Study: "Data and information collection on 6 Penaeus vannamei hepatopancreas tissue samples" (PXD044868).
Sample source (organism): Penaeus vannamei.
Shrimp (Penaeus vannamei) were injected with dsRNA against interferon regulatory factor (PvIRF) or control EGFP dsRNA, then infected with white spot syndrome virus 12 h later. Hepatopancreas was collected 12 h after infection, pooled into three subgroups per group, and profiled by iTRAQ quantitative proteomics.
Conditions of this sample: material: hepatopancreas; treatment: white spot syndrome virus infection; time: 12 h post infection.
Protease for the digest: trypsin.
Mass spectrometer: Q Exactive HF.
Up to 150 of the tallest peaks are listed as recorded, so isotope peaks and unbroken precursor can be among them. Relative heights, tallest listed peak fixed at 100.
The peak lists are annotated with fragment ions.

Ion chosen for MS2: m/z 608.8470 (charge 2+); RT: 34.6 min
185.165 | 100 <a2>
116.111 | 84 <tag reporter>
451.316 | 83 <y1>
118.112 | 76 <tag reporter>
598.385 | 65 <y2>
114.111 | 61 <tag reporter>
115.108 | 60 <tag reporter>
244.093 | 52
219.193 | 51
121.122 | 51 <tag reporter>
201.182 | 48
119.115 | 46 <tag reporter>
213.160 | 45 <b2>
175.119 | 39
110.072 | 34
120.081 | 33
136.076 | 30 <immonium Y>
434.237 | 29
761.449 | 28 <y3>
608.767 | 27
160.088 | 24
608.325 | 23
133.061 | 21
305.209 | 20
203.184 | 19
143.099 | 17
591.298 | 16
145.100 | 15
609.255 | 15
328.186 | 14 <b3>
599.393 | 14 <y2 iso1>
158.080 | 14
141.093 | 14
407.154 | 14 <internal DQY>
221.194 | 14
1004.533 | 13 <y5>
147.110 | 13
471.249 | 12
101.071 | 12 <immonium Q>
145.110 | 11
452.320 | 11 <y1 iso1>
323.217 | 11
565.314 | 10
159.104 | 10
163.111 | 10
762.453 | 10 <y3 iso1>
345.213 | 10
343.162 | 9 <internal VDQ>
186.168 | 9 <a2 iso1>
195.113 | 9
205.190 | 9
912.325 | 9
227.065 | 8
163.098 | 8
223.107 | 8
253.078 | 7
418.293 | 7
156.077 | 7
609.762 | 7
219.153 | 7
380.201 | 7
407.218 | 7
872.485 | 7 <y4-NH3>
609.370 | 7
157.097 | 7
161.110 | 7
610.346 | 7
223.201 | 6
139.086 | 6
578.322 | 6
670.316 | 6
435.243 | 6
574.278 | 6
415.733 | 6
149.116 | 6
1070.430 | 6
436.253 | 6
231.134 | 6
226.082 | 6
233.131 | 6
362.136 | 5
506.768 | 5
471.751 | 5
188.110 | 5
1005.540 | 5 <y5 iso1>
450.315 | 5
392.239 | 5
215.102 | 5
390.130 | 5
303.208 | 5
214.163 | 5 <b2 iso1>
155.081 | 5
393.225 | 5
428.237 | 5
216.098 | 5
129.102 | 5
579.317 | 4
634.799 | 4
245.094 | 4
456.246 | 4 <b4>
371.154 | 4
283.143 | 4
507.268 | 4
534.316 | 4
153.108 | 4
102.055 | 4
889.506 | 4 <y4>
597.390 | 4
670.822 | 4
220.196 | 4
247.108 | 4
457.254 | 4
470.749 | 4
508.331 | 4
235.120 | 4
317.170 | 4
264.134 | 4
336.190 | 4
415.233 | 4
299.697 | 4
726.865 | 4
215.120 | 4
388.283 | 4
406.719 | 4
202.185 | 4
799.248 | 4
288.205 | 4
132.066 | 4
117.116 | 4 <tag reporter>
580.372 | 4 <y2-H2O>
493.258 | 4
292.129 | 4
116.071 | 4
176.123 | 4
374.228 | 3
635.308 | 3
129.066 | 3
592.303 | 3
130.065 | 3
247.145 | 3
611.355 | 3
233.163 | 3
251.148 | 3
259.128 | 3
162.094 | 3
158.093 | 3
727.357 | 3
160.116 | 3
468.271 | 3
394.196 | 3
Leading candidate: LVDQYFK[iTRAQ8plex] - 0.95
Error: -1.0 ppm
Bond coverage: 5 of 6
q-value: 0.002
Observed mass: 1215.679 Da